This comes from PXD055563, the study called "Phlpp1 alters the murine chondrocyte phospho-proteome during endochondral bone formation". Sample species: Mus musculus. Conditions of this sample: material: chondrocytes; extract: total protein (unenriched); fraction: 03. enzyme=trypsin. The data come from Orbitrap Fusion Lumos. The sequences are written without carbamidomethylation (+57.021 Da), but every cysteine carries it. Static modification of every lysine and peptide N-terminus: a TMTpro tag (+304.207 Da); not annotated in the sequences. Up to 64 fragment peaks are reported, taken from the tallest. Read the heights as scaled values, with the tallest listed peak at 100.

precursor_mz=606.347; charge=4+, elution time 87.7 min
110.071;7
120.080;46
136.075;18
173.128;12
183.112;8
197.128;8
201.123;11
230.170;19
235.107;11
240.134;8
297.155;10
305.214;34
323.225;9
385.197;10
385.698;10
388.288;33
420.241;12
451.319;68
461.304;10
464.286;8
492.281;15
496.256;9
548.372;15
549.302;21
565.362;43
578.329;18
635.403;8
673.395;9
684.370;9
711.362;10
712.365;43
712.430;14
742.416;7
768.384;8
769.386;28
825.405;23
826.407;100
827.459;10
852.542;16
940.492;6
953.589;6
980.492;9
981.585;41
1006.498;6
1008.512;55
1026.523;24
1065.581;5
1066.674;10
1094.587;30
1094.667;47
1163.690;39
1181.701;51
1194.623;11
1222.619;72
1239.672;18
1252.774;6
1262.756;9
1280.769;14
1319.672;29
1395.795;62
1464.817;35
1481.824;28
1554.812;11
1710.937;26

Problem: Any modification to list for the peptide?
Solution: None to report.

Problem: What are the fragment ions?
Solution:
m/z 451.32: y1
m/z 565.36: y2
m/z 712.43: y3
m/z 827.46: y4
m/z 852.54: b2
m/z 981.59: b3
m/z 1094.67: b4
m/z 1181.70: b5
m/z 1280.77: b6
m/z 1395.80: b7
m/z 1710.94: b10
m/z 1163.69: b5-H2O
m/z 1262.76: b6-H2O
m/z 1464.82: b8-H2O
m/z 953.59: a3
m/z 1066.67: a4
m/z 1252.77: a6
m/z 120.08: Imm-F
m/z 305.21: whole tag

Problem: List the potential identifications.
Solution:
- KDEISVDSLDFNK: confident

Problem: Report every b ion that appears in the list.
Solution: b2, b3, b4, b5, b6, b7 and b10.

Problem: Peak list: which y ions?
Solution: y1, y2, y3 and y4.

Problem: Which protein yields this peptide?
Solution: Serine/threonine-protein phosphatase 2A 55 kDa regulatory subunit B alpha isoform (Ppp2r2a, Q6P1F6), residues 405 to 417; the same sequence is also encoded elsewhere (other genes: 1).

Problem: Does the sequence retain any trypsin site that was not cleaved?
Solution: Yes, 1; the enzyme did not cut after K1.